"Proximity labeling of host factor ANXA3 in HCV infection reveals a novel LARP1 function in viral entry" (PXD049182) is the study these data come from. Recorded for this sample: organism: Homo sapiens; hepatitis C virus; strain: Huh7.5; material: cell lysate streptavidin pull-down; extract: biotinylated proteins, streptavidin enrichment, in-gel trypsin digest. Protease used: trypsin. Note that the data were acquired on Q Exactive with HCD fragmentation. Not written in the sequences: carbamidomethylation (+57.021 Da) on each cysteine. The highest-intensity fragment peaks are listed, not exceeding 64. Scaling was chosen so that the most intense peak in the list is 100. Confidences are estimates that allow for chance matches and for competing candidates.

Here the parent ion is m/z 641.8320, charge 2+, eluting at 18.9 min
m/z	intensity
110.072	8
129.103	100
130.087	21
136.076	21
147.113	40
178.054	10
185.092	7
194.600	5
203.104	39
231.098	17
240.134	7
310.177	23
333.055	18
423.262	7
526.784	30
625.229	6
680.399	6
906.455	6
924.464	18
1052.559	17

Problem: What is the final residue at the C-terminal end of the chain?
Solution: It is lysine (K).

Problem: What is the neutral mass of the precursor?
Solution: The neutral mass is 1281.649 Da, from (m/z − 1.00728) × 2.

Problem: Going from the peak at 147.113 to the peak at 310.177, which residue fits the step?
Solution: Observed 163.064, residue mass 163.063, matched to tyrosine (Y).

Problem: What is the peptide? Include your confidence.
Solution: TEKDEKELYK
Match confidence: 99%

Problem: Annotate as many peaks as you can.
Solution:
m/z 129.103: y1-H2O+
m/z 130.087: y1-NH3+
m/z 136.076: imm Y
m/z 147.113: y1+
m/z 203.104: a2+
m/z 231.098: b2+
m/z 310.177: y2+
m/z 423.262: y3+
m/z 526.784: y8++
m/z 680.399: y5+
m/z 906.455: y7-H2O+
m/z 924.464: y7+
m/z 1052.559: y8+

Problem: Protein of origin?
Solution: Tax1-binding protein 1 (TAX1BP1, Q86VP1, Homo sapiens), residues 275 to 284.

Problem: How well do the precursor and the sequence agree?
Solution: Since the calculated m/z is 641.8299, the error works out to +3.3 ppm.

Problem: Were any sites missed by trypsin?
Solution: 2, after K3 and K6.